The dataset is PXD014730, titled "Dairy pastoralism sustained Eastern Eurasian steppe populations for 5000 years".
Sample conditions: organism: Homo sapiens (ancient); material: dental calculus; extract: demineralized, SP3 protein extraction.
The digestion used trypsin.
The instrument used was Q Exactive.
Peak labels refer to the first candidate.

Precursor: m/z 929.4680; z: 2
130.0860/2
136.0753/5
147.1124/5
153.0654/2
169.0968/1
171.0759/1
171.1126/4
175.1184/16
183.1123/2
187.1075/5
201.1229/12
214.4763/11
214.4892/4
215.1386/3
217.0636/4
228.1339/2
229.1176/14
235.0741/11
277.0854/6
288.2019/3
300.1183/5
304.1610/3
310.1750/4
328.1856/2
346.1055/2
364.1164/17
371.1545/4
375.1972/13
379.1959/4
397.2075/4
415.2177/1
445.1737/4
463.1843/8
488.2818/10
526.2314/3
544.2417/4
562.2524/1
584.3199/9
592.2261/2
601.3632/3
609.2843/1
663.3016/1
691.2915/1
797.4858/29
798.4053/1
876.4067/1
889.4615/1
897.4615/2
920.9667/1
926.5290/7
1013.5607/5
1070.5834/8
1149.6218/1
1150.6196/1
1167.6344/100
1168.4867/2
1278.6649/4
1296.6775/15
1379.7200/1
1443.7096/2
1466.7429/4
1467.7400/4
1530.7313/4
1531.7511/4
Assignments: none
Peptide call: no peptide assigned
Precursor neutral mass: 1856.921 Da